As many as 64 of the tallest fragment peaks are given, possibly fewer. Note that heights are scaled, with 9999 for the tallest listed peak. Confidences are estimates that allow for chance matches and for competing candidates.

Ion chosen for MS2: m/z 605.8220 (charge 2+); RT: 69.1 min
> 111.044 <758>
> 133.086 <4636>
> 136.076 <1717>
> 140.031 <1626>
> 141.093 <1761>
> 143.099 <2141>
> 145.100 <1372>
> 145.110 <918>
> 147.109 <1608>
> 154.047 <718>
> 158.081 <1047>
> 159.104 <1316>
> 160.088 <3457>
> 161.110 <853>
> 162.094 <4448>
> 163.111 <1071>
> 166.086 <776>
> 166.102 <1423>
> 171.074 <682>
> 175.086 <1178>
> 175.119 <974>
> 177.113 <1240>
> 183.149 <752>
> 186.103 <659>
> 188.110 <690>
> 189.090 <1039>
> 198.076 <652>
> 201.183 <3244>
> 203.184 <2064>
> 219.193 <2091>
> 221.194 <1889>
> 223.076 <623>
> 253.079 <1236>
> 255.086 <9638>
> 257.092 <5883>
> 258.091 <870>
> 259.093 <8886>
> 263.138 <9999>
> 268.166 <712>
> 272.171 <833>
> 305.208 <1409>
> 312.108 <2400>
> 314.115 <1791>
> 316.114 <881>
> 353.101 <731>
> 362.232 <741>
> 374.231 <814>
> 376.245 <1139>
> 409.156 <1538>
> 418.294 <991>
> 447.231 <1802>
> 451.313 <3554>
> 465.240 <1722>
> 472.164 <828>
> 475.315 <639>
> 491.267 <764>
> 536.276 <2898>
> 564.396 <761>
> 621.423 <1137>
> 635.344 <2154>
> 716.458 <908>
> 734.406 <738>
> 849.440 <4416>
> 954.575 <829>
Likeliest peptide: (itraq8)-C(cam)AVVDVPF (prob. 0.99)
Modifications: an iTRAQ 8-plex tag on the N-terminus and carbamidomethylation on C1
Error: -6.3 ppm
Residues whose order the peaks leave open: none
Peak labels: 166.09 y1, 263.14 y2, 465.24 b1, 536.28 b2, 635.34 b3, 734.41 b4, 849.44 b5, 305.21 intact tag

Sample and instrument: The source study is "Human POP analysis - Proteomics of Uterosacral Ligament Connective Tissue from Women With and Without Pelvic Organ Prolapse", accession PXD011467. The sample originates from Homo sapiens. Experimental condition: material: uterosacral ligament connective tissue. Digestion protease: trypsin. The data come from Q Exactive.